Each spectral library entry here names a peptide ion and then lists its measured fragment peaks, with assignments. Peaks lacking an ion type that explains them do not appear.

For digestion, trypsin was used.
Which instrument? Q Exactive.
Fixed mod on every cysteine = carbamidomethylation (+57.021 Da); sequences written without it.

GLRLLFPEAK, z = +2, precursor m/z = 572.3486
130.086, 39.3 [y1-NH3+]
143.118, 17.5 [a2+]
147.112, 53.5 [y1+]
171.112, 16.3 [b2+]
200.139, 15.7 [y2-H2O+]
201.123, 33.9 [y2-NH3+]
218.149, 59.4 [y2+]
227.102, 19.7 [PE internal]
298.138, 13.0 [PEA internal]
327.213, 3.4 [b3+]
329.181, 5.6 [y3-H2O+]
399.254, 13.6 [b7++]
426.232, 2.7 [y4-H2O+]
444.243, 26.3 [y4+]
525.384, 3.2 [a5+]
553.380, 17.6 [b5+]
591.311, 3.2 [y5+]
672.452, 25.6 [a6+]
683.417, 3.0 [b6-NH3+]
700.448, 75.5 [b6+]
898.549, 39.7 [a8+]
926.543, 100.0 [b8+]
969.589, 17.1 [a9+]
997.582, 22.1 [b9+]
Confidence in the match: 0.99